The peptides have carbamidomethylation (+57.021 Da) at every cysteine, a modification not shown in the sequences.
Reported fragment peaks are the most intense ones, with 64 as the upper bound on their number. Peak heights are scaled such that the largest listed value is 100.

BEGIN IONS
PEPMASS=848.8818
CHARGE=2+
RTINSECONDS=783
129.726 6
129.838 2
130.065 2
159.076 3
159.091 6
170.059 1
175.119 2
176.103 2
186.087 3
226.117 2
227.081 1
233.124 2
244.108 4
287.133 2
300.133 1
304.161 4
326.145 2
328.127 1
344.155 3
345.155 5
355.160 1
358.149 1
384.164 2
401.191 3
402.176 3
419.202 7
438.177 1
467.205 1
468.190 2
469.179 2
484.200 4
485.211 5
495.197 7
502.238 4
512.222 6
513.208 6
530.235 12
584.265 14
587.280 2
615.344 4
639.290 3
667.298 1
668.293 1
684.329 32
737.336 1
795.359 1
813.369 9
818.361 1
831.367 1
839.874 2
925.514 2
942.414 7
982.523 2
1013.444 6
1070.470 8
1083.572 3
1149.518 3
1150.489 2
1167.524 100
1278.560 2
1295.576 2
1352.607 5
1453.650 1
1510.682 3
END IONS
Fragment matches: y1 +R at 175.119, y2 +E at 304.161, y5 +GPE at 587.280, y6 +P at 684.329, y7 +E at 813.369, y8 +E at 942.414, y10 +GA at 1070.470, y11(2+) +P at 584.265, y12 +Q at 1295.576, y13 +G at 1352.607, y14 +T at 1453.650, y15 +G at 1510.682, b2 +WG at 244.108, b3 +T at 345.155, b4 +G at 402.176, b5 +Q at 530.235, y2-NH3 at 287.133, y6-NH3 at 667.298, y7-H2O at 795.359, y12-NH3 at 1278.560, y12-H2O(2+) at 639.290, y13-NH3(2+) at 668.293, b4-H2O at 384.164, b5-H2O at 512.222, b5-NH3 at 513.208, b8-H2O at 737.336, a5 at 502.238, precursor-H2O(2+) at 839.874, internal GT at 159.076, internal GQ at 186.087, internal QP at 226.117, internal GTGQ at 344.155, internal PGAE at 355.160, internal PGAEE at 484.200, W immonium at 159.091
Proposed peptide: WGTGQPGAEEPGPEER [99%]
Chemical formula: C72H105N21O27; Mass error: +0.1 ppm; Share of listed intensity explained: 49%; Order not shown by the fragments: G7-A8, G12-E14

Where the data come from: The sample is from Canis lupus lupus. Proteins extracted in urea/TEAB with protease inhibitor (EasyPep kit), reduced with TCEP, alkylated with iodoacetamide, digested 3 h, cleaned up, dried and resuspended in 0.1% formic acid; analysed on a Q Exactive. Conditions of this sample: material: periodontal ligament stem cells. The protease here was trypsin. The spectra were recorded on Q Exactive.